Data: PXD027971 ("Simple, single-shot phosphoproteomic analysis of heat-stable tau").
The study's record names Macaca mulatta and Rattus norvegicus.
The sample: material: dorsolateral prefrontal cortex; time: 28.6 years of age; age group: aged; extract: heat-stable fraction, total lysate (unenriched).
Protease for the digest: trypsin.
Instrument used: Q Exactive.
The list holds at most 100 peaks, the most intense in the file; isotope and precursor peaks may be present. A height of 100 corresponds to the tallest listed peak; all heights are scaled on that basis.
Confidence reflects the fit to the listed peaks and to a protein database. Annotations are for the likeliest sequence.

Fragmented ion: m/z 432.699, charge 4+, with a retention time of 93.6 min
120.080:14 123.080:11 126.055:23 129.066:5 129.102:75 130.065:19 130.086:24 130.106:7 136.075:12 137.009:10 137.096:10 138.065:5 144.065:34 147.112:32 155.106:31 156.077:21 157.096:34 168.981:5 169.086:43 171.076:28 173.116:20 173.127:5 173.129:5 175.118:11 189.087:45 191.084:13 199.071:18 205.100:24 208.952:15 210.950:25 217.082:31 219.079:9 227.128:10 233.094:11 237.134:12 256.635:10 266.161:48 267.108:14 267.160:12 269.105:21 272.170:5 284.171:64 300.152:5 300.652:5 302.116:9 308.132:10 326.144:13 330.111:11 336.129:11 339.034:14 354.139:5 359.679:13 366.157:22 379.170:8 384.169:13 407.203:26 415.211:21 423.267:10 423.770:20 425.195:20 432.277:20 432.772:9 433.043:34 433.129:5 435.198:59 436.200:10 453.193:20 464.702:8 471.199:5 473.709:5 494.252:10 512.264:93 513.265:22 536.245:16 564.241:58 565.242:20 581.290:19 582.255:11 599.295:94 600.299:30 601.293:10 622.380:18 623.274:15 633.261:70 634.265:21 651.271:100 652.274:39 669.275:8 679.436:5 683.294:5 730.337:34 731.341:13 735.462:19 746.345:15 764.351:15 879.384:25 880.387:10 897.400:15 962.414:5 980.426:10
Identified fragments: y(1)-H2O 129.102, y(1)-NH3 130.086, y(1)-H2O 13C 130.106, y(1) 147.112, a(2) 189.087, internal MS-CO 191.084, b(2)-H2O 199.071, internal TM-CO 205.100, b(2) 217.082, internal MS 219.079, internal TM 233.094, internal VH 237.134, y(4)(2+) 256.635, y(2)-H2O 266.161, internal HE 267.108, internal MH 269.105, y(2) 284.171, y(5)(2+) 300.152, internal HES-H2O 336.129, internal HES 354.139, internal PMH 366.157, y(3) 415.211, b(4)-H2O 435.198, b(4)-H2O 13C 436.200, internal SPMH 453.193, y(8)-H2O(2+) 464.702, y(8)(2+) 473.709, y(4)-H2O 494.252, y(4) 512.264, y(4) 13C 513.265, b(5)-H2O 564.241, b(5)-H2O 13C 565.242, y(5)-H2O 581.290, b(5) 582.255, y(5) 599.295, y(5) 13C 600.299, b(6)-H2O 651.271, b(6)-H2O 13C 652.274, b(6) 669.275, y(6) 730.337, y(6) 13C 731.341, b(7)-H2O 764.351, b(8)-H2O 879.384, b(8)-H2O 13C 880.387, b(8) 897.400, b(9)-H2O 980.426
Proposed peptides:
1. ESVHESIDTMSPMHK - near certain
Intensity explained: 59%
Precursor neutral mass: 1726.767 Da
Residues whose order the peaks leave open: E1-S2, V3-E5